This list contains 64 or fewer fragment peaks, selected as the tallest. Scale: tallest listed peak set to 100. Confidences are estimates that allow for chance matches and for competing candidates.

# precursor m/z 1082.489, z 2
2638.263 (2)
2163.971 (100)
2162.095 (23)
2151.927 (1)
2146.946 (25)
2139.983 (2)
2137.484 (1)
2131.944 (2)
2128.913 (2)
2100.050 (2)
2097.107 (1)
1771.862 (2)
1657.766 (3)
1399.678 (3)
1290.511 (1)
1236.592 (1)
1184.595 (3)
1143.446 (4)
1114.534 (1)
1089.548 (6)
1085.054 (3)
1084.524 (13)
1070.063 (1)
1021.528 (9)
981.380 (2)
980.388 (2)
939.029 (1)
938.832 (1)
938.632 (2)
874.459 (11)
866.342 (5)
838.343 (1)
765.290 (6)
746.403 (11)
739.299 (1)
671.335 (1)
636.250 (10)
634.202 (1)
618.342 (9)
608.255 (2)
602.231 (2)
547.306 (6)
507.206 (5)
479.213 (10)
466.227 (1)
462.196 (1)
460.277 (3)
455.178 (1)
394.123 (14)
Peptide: YDDIEETNYFQQASELAK
ID confidence: 99%
Not ruled out: none
Molecular formula: C95H138N22O36; Explained intensity: 68%; Cleavages seen: 12 of 17; Protein: NADH-ubiquinone oxidoreductase 75 kDa subunit, mitochondrial (Ndufs1, Q91VD9); Position in protein: 656-673; Precursor neutral mass: 2162.963 Da; Residues whose order the peaks leave open: Y1-D3, E15-K18
Peak labels: 460.277 = y4; 547.306 = y5; 618.342 = y6; 746.403 = y7; 874.459 = y8; 1021.528 = y9; 1184.595 = y10; 1399.678 = y12; 1657.766 = y14; 394.123 = b3; 507.206 = b4; 636.250 = b5; 765.290 = b6; 866.342 = b7; 980.388 = b8; 1143.446 = b9; 1290.511 = b10; 479.213 = a4; 608.255 = a5; 838.343 = a7; 2163.971 = p

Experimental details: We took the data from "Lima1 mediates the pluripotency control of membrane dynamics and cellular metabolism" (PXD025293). Source organism: Mus musculus. Proteins were cut into peptides with trypsin. The measurements were made on timsTOF Pro. Note that fragments of known charge are reported as if singly charged.